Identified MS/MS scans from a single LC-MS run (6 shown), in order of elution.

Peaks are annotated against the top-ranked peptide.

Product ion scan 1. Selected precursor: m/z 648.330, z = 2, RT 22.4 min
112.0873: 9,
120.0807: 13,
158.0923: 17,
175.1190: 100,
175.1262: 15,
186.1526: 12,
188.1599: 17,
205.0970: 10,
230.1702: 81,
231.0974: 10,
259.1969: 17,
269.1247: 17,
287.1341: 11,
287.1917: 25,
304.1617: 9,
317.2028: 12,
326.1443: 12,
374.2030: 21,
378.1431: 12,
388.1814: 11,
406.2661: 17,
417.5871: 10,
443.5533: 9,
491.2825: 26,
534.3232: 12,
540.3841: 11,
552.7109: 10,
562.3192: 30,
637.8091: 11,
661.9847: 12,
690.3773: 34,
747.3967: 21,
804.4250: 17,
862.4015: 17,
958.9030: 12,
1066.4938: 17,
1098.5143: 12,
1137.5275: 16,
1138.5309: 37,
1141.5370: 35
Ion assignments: imm(R-NH3) 112.0873 | imm(F) 120.0807 | y1-NH3 158.0923 | y1 175.1190 | internal FG 205.0970 | whole tag 230.1702 | internal TE 231.0974 | a1 259.1969 | y2-NH3 287.1341 | b1 287.1917 | y2 304.1617 | y3-NH3 388.1814 | a2 406.2661 | b3 491.2825 | a4 534.3232 | b4 562.3192 | b5 690.3773 | b6 747.3967 | b7 804.4250 | y9 862.4015
Best candidate: (+229.16)-GFGAQGGSTER (0.99)
Theoretical neutral mass: 1294.6469 Da; Bonds covered: 9 of 10; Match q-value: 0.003; From protein: Beta-galactosidase (KIW84_030866, A0A9D4XTJ1); Organism: Pisum sativum

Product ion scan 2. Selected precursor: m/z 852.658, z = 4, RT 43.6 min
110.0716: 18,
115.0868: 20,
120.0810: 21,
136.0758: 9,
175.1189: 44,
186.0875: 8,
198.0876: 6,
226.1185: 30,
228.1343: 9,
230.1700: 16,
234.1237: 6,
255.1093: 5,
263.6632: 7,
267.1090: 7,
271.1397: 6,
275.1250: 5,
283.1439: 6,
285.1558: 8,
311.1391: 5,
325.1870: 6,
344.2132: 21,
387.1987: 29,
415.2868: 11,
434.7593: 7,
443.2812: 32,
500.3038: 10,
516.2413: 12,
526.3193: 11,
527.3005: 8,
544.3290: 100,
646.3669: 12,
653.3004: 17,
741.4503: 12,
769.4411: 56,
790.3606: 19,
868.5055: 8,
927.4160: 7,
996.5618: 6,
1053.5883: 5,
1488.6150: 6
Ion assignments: imm(H) 110.0716 | imm(F) 120.0810 | imm(Y) 136.0758 | y1 175.1189 | internal QG 186.0875 | internal PQ 226.1185 | internal QV 228.1343 | whole tag 230.1700 | internal HE 267.1090 | internal GVN 271.1397 | internal HH 275.1250 | internal VQG 285.1558 | internal PQV 325.1870 | b1 344.2132 | y3 387.1987 | a2 415.2868 | b2 443.2812 | y4 516.2413 | b3-H2O 526.3193 | b3-NH3 527.3005 | b3 544.3290 | y5 653.3004 | a5 741.4503 | b5 769.4411 | y6 790.3606 | b6 868.5055 | y7 927.4160 | b7 996.5618 | b8 1053.5883 | y12-CH4SO 1488.6150
Best candidate: (+229.16)-NVTPQVQGVNFGGTNIM(+15.99)GEEYHHHEPDR (0.90)
Theoretical neutral mass: 3406.5952 Da; Bonds covered: 13 of 27; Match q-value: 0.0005; From protein: Low-temperature-induced 65 kDa protein (KIW84_012911, A0A9D5BIT4); Organism: Pisum sativum

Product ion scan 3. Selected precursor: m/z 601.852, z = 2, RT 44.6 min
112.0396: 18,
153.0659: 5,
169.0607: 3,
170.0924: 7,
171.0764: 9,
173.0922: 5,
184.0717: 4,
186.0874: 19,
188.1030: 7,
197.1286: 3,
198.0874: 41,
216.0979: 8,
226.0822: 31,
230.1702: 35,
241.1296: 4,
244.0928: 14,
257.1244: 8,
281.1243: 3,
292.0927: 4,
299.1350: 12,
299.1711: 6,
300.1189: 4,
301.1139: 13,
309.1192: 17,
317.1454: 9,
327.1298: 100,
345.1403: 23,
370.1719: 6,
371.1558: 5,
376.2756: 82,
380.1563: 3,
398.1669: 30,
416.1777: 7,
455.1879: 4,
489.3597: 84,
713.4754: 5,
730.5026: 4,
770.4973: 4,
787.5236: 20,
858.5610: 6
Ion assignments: internal TA 173.0922 | internal GQ 186.0874 | a2 216.0979 | b2-H2O 226.0822 | whole tag 230.1702 | b2 244.0928 | internal AGQ 257.1244 | internal GQI 299.1711 | a3 317.1454 | b3-H2O 327.1298 | b3 345.1403 | y1 376.2756 | b4-H2O 398.1669 | b4 416.1777 | b5-H2O 455.1879 | y2 489.3597 | y4-NH3 713.4754 | y4 730.5026 | y5-NH3 770.4973 | y5 787.5236 | y6 858.5610
Best candidate: (+42.01)-SNTAGQIIK(+229.16) (0.99)
Theoretical neutral mass: 1201.6869 Da; Bonds covered: 6 of 8; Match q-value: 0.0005

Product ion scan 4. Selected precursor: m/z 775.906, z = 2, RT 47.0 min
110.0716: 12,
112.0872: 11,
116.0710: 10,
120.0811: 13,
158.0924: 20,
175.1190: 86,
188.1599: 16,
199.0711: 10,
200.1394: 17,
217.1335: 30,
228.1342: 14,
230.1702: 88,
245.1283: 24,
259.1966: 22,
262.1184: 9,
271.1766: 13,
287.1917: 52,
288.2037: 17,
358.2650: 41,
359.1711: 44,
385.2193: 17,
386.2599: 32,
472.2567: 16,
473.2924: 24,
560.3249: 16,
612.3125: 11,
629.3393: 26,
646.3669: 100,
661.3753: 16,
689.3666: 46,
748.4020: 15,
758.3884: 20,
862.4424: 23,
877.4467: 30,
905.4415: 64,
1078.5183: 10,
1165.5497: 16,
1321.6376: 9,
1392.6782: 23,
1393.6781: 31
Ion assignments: imm(R-NH3) 112.0872 | imm(F) 120.0811 | y1-NH3 158.0924 | y1 175.1190 | internal NL-CO 200.1394 | internal PF-CO 217.1335 | internal NL 228.1342 | whole tag 230.1702 | internal PF 245.1283 | a1 259.1966 | internal FN 262.1184 | y2-NH3 271.1766 | b1 287.1917 | y2 288.2037 | a2 358.2650 | internal PFN 359.1711 | y3-NH3 385.2193 | b2 386.2599 | internal PFNL 472.2567 | b3 473.2924 | b4 560.3249 | y5-NH3 629.3393 | y5 646.3669 | a5 661.3753 | b5 689.3666 | b6-H2O 758.3884 | y7 862.4424 | a7 877.4467 | b7 905.4415 | y9 1078.5183 | y10 1165.5497
Best candidate: (+229.16)-GVSSESEPFNLR (0.99)
Theoretical neutral mass: 1549.7939 Da; Bonds covered: 8 of 11; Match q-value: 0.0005

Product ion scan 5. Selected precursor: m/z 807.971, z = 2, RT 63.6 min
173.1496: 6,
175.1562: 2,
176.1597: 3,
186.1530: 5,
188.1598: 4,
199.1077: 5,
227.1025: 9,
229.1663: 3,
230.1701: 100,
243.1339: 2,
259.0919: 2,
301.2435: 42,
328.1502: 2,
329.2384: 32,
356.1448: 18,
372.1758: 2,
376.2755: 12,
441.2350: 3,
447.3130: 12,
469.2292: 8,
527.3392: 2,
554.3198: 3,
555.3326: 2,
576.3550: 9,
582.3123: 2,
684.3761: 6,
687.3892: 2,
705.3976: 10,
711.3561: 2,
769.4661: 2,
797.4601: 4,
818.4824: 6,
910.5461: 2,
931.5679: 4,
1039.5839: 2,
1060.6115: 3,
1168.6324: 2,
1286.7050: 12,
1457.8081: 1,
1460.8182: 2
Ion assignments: internal PE-CO 199.1077 | internal PE 227.1025 | whole tag 230.1701 | internal EL 243.1339 | internal EE 259.0919 | a1 301.2435 | b1 329.2384 | internal PEE 356.1448 | internal EEL 372.1758 | y1 376.2755 | y2 447.3130 | internal PEEL 469.2292 | a3 527.3392 | b3 555.3326 | y3 576.3550 | internal PEELL 582.3123 | b4 684.3761 | y4-H2O 687.3892 | y4 705.3976 | internal PEELLE 711.3561 | a5 769.4661 | b5 797.4601 | y5 818.4824 | b6 910.5461 | y6 931.5679 | b7 1039.5839 | y7 1060.6115 | b8 1168.6324 | y9 1286.7050
Best candidate: (+229.16)-VPEELLEEAK(+229.16) (0.99)
Theoretical neutral mass: 1613.9282 Da; Bonds covered: 8 of 9; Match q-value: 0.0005; From protein: Proteasome subunit alpha type (KIW84_012258, A0A9D5BHA0); Organism: Pisum sativum

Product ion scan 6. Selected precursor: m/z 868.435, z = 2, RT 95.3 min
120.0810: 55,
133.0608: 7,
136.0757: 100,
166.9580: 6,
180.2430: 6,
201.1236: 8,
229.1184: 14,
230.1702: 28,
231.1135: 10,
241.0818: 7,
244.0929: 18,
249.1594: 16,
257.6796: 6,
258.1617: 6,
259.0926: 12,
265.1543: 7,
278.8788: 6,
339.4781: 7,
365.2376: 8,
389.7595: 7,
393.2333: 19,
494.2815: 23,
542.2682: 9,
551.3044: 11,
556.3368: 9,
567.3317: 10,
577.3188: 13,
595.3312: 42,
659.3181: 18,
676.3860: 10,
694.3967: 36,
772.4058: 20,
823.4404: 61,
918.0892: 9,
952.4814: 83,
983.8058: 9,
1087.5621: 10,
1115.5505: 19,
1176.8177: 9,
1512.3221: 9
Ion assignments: imm(F) 120.0810 | imm(Y) 136.0757 | internal TV 201.1236 | internal VE 229.1184 | whole tag 230.1702 | internal EE-H2O 241.0818 | internal DQ 244.0929 | internal EE 259.0926 | y2 265.1543 | a1 365.2376 | b1 393.2333 | b2 494.2815 | a3 567.3317 | b3-H2O 577.3188 | b3 595.3312 | b4-H2O 676.3860 | b4 694.3967 | b5 823.4404 | b6 952.4814 | b7 1115.5505
Best candidate: (+229.16)-YTTVEEYLDQFV (0.99)
Theoretical neutral mass: 1734.8555 Da; Bonds covered: 8 of 11; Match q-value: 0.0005; From protein: Phenylcoumaran benzylic ether reductase Betv6 (KIW84_050533, A0A9D5ACK1); Organism: Pisum sativum

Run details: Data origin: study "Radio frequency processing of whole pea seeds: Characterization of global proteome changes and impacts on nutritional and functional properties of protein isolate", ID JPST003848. Species of origin: Lathyrus oleraceus subsp. oleraceus. Experimental condition: material: seed protein isolate. Digestion: trypsin. Instrument and fragmentation method: Q Exactive, HCD.